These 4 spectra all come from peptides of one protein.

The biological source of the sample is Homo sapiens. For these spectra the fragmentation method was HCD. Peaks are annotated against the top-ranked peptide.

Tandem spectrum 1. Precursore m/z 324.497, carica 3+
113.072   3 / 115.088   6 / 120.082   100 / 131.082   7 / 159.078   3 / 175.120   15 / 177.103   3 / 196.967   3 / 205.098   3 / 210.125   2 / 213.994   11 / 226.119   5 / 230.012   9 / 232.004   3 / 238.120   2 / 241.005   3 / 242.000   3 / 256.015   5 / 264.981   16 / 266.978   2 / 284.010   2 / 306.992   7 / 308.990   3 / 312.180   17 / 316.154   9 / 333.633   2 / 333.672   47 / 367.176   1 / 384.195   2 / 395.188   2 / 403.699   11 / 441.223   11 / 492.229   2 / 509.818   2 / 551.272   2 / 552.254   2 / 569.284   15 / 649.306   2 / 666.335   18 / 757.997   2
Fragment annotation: [(175.120, "y1 +R"), (312.180, "y2 +H"), (441.223, "y3 +E"), (569.284, "y4 +Q"), (666.335, "y5 +P"), (333.672, "y5^2+"), (384.195, "y6^2+ +T"), (205.098, "b2 +FG"), (551.272, "y4-H2O"), (552.254, "y4-NH3"), (649.306, "y5-NH3"), (403.699, "y7-H2O^2+"), (177.103, "a2"), (131.082, "internal-GT-CO"), (159.078, "internal-GT"), (226.119, "internal-PQ"), (120.082, "Imm-F")]
Best hit: FGTPQEHR
Probability correct: 99%
Alternative assignments: n/a

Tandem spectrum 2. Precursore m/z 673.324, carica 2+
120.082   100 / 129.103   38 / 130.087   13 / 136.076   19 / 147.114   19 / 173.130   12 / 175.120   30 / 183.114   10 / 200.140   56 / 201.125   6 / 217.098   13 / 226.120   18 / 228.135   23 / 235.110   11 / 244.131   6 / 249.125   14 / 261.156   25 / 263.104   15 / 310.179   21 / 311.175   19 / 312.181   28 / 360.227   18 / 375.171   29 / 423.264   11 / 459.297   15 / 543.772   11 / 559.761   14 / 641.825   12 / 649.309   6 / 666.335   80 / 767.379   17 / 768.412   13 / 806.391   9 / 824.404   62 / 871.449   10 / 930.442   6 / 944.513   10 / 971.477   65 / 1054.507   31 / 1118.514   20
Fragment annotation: [(175.120, "y1 +R"), (312.181, "y2 +H"), (666.335, "y5 +PQE"), (767.379, "y6 +T"), (824.404, "y7 +G"), (971.477, "y8 +F"), (1118.514, "y9 +M[Oxidation]"), (559.761, "y9^2+"), (228.135, "b2 +NI"), (375.171, "b3 +M[Oxidation]"), (649.309, "y5-NH3"), (806.391, "y7-H2O"), (1054.507, "y9-CH4SO"), (311.175, "b3-CH4SO"), (200.140, "a2"), (226.120, "internal-PQ"), (120.082, "Imm-F")]
Best hit: NIM[Oxidation]FGTPQEHR
Probability correct: 99%
Alternative assignments: n/a

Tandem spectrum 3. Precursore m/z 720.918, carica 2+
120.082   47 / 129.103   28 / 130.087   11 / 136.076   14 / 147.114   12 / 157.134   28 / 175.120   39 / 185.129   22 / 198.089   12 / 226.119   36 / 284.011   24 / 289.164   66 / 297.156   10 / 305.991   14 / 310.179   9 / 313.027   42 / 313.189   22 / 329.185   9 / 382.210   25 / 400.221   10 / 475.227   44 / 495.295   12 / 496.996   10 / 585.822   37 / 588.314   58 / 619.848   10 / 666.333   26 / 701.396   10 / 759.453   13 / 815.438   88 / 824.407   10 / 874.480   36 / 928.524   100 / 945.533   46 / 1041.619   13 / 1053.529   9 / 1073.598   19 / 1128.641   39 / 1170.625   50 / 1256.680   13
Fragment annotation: [(175.120, "y1 +R"), (289.164, "y2 +N"), (475.227, "y4 +AD"), (588.314, "y5 +L"), (701.396, "y6 +L"), (815.438, "y7 +N"), (928.524, "y8 +I"), (1041.619, "y9 +L"), (1128.641, "y10 +S"), (185.129, "b2 +AI"), (313.189, "b3 +Q"), (400.221, "b4 +S"), (619.848, "y11-H2O^2+"), (382.210, "b4-H2O"), (495.295, "b5-H2O"), (157.134, "a2"), (329.185, "internal-IQS")]
Best hit: AIQSLINLLADNR
Probability correct: 99%
Alternative assignments: n/a

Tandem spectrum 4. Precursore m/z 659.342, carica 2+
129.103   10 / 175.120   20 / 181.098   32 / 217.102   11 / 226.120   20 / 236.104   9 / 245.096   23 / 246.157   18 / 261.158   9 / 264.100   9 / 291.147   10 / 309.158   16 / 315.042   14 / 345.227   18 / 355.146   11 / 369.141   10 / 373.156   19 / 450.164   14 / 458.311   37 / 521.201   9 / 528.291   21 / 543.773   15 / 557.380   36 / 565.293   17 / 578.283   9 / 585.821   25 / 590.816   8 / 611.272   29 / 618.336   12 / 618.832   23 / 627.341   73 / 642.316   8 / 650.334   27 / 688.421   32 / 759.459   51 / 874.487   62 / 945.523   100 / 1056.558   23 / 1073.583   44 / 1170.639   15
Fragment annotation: [(175.120, "y1 +R"), (246.157, "y2 +A"), (345.227, "y3 +V"), (458.311, "y4 +L"), (557.380, "y5 +V"), (688.421, "y6 +M"), (759.459, "y7 +A"), (874.487, "y8 +D"), (945.523, "y9 +A"), (1073.583, "y10 +Q"), (1170.639, "y11 +P"), (585.821, "y11^2+"), (245.096, "b2 +M[Oxidation]P"), (373.156, "b3 +Q"), (1056.558, "y10-NH3"), (528.291, "y10-H2O^2+"), (181.098, "b2-CH4SO"), (309.158, "b3-CH4SO"), (355.146, "b3-H2O"), (217.102, "a2"), (627.341, "parent-CH4SO^2+"), (650.334, "parent-H2O^2+"), (226.120, "internal-PQ")]
Best hit: M[Oxidation]PQADAMVLVAR
Probability correct: 99%
Alternative assignments: n/a

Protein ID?
Nuclear receptor coactivator 5 (NCOA5, Q9HCD5).

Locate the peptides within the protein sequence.
NIMFGTPQEHR (269-279), FGTPQEHR (272-279), MPQADAMVLVAR (281-292), AIQSLINLLADNR (341-353).

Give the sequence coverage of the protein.
Of 579 residues, they cover 36 (6%).